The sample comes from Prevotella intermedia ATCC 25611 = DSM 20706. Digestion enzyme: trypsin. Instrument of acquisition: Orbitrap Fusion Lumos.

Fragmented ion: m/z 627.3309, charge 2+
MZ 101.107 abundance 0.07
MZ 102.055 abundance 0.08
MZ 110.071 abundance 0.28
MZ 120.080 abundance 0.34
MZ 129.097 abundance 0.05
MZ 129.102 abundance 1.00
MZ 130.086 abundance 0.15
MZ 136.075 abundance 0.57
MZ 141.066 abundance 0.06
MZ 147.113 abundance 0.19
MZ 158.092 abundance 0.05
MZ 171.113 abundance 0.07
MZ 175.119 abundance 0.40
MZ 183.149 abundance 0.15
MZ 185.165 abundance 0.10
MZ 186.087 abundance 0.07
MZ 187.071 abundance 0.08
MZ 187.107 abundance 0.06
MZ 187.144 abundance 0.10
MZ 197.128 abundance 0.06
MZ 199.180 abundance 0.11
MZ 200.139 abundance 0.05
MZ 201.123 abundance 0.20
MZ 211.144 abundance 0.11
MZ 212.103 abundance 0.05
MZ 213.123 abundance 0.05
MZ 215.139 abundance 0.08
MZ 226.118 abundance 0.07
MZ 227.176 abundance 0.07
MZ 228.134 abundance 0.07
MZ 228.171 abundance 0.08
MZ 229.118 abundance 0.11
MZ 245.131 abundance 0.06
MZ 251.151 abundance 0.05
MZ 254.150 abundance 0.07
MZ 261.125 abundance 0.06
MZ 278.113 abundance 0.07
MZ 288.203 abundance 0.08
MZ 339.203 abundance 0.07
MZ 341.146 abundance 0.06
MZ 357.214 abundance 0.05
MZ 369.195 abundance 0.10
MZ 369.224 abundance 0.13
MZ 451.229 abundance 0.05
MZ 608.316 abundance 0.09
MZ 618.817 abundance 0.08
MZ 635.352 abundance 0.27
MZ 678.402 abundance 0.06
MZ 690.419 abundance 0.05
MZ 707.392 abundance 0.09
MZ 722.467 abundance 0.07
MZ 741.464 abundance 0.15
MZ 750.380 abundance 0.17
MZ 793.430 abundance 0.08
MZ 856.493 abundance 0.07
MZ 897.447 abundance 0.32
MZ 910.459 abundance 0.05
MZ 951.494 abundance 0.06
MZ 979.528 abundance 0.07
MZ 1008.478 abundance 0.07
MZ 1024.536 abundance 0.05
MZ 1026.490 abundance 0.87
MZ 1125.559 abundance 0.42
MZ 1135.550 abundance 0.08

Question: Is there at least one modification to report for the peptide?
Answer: No reportable modification.

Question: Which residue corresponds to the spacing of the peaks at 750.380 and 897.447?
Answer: The two peaks differ by 147.067; this matches phenylalanine (F), residue mass 147.068.

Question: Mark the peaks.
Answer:
101.107	a1
102.055	immonium E
120.080	immonium F
158.092	y1-NH3
175.119	y1
211.144	b2-NH3
228.171	b2
339.203	b3-H2O
357.214	b3
451.229	y3
618.817	precursor-NH3^2+
635.352	y5
750.380	y6
897.447	y7
1008.478	y8-H2O
1026.490	y8
1125.559	y9

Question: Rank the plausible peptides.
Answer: KVEFDAIFER
Estimated confidence: 0.99
Alternatives: none found

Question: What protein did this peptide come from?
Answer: Integrase (PIOMA14_I_1435, A0A0S3UKL1), residues 80 to 89.